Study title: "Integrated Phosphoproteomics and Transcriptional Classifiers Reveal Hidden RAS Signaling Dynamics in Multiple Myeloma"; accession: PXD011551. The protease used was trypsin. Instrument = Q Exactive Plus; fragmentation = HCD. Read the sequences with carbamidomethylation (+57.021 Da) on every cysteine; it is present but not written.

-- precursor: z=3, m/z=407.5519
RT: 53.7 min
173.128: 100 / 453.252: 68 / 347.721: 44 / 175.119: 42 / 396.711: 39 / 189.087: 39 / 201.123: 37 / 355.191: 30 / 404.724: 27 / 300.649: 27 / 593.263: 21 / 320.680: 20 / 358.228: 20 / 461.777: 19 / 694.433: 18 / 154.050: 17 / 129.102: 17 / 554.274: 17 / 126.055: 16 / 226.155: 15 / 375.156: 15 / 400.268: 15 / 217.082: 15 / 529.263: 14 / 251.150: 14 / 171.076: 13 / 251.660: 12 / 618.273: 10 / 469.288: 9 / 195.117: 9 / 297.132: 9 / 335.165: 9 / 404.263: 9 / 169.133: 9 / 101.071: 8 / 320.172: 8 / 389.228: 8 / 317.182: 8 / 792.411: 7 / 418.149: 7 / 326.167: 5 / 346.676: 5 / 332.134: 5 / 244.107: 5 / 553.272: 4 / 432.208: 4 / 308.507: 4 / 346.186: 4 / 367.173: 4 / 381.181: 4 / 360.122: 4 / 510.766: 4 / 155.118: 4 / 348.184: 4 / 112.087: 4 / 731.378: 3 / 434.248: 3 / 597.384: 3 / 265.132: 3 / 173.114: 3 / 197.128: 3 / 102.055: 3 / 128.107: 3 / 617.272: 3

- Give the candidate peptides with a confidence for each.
  TVDLPKS[Phospho]PKR (0.99)

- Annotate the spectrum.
  a(2) 173.128
y(7)++ 453.252
y(6)-H3PO4++ 347.721
y(1) 175.119
y(6)++ 396.711
b(2) 201.123
y(8)-H3PO4++ 461.777
y(6)-H3PO4 694.433
internal-PK 226.155
y(3) 400.268
y(4)-H3PO4 469.288
y(7)-H3PO4++ 404.263
y(6) 792.411
y(8)++ 510.766
y(5)++ 348.184
imm. R-NH3 112.087
y(5)-H3PO4 597.384

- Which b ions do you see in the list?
  b2.

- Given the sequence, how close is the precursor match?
  Calculation gives m/z 407.5515, hence an error of +1.0 ppm.

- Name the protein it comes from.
  Protein THEMIS (THEMIS, Q8N1K5), residues 578 to 587.

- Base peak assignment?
  The peak at m/z 173.128 comes from a(2), that is, the first 2 residues (TV), charge 1+, minus CO.